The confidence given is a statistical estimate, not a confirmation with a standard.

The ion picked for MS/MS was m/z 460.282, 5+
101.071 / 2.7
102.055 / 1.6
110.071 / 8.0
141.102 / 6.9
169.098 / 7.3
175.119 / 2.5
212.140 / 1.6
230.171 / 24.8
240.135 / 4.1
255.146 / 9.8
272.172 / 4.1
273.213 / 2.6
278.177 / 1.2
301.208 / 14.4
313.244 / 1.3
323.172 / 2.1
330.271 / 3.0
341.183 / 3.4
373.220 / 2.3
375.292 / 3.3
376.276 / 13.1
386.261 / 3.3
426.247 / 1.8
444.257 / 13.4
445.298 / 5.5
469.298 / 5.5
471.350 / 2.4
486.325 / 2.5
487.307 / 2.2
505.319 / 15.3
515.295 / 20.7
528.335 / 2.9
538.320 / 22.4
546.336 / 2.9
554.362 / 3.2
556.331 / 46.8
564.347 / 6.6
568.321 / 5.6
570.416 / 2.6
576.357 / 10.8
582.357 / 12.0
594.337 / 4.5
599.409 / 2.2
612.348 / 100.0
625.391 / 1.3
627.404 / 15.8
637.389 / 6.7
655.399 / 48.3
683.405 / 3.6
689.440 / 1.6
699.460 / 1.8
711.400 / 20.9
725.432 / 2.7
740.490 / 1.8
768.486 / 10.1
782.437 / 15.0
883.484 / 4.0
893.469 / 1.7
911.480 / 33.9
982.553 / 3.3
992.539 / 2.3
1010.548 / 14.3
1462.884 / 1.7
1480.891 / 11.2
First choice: K[+229.1629]SHEAEVLK[+229.1629]QLAEK[+229.1629]
Assignment confidence: strong
Runners-up: [+229.1629]-KSHEAEVLK[+229.1629]QLAEK[+229.1629] - very weak
The doubt is over which residue is modified.
Mods: a TMT 6/10/11-plex tag on K1, a TMT 6/10/11-plex tag on K9 and a TMT 6/10/11-plex tag on K14; Calculated mass: 2296.3723 Da; Matched intensity: 37%; Bonds covered: 11 of 13; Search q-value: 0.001; Source protein: Stathmin (STMN1, P16949); Observed mass: 2296.374 Da
Peak annotations, taking the likeliest candidate: 376.276 -> y1, 505.319 -> y2, 576.357 -> y3, 689.440 -> y4, 445.298 -> b2, 582.357 -> b3, 711.400 -> b4, 782.437 -> b5, 911.480 -> b6, 1010.548 -> b7, 1480.891 -> b9, 487.307 -> y2-H2O, 564.347 -> b3-H2O, 893.469 -> b6-H2O, 992.539 -> b7-H2O, 1462.884 -> b9-H2O, 330.271 -> a1, 554.362 -> a3, 683.405 -> a4, 883.484 -> a6, 982.553 -> a7, 570.416 -> internal VLK[+229.1629], 599.409 -> internal LK[+229.1629]Q, 699.460 -> internal EVLK[+229.1629], 101.071 -> imm Q, 102.055 -> imm E, 110.071 -> imm H, 230.171 -> tag ion

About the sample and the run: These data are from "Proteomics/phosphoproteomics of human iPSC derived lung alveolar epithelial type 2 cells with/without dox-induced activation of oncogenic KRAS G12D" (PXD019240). The specimen is from Homo sapiens. Tryptic digestion, TMT 10-plex labelling of eight samples, pooling, basic reversed-phase HPLC into 12 fractions; each fraction analysed directly for proteome and after phosphopeptide enrichment; HCD on Q Exactive HF-X; MaxQuant/Andromeda peak lists. Recorded for this sample: strain: iPSC line with NKX2-1 GFP and SFTPC tdTomato reporters; material: iPSC-derived alveolar epithelial type 2 cells; genotype: doxycycline-inducible KRAS G12D in AAVS1; extract: whole proteome; tmt mix: doxycycline vs vehicle. Protease used: trypsin. Which instrument? Q Exactive HF-X. Peaks come from MaxQuant's processed lists, in which most multiply charged fragments are given as 1+.